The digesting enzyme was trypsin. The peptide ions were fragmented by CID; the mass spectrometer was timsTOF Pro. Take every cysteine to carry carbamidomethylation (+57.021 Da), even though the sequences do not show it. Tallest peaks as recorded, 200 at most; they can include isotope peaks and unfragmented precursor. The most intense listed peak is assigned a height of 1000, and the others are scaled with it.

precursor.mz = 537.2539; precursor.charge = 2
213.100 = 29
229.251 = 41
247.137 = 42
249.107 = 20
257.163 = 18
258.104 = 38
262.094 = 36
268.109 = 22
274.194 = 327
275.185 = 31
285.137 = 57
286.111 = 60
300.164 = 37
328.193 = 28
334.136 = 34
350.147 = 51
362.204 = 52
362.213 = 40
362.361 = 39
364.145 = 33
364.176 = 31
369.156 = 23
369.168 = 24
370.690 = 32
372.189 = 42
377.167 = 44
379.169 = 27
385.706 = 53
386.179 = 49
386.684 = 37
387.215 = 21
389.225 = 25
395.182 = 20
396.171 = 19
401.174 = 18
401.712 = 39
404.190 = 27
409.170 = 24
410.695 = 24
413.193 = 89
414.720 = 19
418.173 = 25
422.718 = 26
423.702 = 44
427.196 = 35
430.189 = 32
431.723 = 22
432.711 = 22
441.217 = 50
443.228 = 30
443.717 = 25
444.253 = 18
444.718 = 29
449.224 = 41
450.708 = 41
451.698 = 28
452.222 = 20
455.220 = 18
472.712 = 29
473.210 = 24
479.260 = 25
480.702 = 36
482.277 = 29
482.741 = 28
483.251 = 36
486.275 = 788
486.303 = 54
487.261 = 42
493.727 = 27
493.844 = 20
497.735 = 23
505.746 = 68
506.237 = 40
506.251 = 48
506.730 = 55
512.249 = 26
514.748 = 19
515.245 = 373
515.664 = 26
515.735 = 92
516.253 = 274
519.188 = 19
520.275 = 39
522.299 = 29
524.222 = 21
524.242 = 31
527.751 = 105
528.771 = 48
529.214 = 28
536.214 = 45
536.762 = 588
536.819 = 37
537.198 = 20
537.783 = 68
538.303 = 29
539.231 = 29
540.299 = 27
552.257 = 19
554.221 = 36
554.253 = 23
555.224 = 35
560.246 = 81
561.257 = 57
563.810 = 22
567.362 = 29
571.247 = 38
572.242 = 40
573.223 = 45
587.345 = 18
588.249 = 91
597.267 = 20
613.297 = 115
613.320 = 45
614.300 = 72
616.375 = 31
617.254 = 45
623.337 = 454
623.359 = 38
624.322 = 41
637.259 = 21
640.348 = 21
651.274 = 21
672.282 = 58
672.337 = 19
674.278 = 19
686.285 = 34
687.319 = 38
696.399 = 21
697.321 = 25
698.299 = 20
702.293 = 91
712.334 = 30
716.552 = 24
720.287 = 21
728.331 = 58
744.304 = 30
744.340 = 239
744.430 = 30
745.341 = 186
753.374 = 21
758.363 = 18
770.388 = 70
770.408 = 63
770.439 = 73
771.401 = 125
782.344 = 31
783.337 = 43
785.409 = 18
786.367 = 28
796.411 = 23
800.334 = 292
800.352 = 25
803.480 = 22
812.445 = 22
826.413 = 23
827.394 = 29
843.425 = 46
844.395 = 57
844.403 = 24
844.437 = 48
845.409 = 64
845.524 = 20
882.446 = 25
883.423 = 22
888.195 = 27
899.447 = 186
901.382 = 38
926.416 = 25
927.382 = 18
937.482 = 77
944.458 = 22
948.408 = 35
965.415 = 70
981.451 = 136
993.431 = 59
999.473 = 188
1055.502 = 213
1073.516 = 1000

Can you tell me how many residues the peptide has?
9 residues long.

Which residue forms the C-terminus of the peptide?
Arginine (R).

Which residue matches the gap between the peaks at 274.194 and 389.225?
Subtraction gives 115.031, which matches the residue mass of aspartate (D) (115.027).

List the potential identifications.
SSEFHPDVR (99%)

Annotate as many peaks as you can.
y2-NH3 257.163; y2 274.194; b3-H2O 286.111; y3-NH3 372.189; y6²⁺ 385.706; y3 389.225; y7-H2O²⁺ 441.217; int HPDV 449.224; y4 486.275; b5 588.249; y5 623.337; y6-NH3 753.374; y6 770.408; b7 800.334; y7 899.447; precursor 1073.516

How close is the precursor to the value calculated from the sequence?
Calculated m/z 537.2542 implies an error of -0.5 ppm.

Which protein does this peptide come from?
Inositol hexakisphosphate and diphosphoinositol-pentakisphosphate kinase VIP1 (VIP1, F4J8C6), residues 189 to 197; it is shared, with other genes numbering 8.

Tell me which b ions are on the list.
b5 and b7.